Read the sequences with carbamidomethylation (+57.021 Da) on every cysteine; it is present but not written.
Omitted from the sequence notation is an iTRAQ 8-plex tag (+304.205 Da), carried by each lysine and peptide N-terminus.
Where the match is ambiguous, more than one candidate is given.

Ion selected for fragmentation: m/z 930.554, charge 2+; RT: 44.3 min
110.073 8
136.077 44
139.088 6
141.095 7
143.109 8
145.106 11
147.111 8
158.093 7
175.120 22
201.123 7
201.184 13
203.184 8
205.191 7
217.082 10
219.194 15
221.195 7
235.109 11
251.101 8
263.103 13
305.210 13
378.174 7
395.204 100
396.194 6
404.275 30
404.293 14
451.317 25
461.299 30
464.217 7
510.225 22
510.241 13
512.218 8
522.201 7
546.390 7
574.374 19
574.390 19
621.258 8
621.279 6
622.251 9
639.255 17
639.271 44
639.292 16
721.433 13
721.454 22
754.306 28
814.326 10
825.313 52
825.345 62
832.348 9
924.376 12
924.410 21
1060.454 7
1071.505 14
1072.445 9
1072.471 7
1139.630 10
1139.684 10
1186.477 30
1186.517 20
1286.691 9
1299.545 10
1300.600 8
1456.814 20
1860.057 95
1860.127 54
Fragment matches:
- y1 +K, 451.317
- y7, 1139.684
- y10 +GIF, 1456.814
- b1 +V, 404.275
- b2 +G, 461.299
- b3 +I, 574.390
- b4 +F, 721.454
- a3, 546.390
- imm Y, 136.077
- tag ion, 305.210
First choice: VGIFPISYVEK, strong, 95%
Mods: only the fixed ones
Share of listed intensity explained: 19%
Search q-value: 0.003
Taxon: Felis catus

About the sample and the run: The sample was obtained from Felis catus. Recorded for this sample: time: 7 days post-infection. Enzymatic digestion was performed using trypsin. MS/MS acquired on TripleTOF 5600.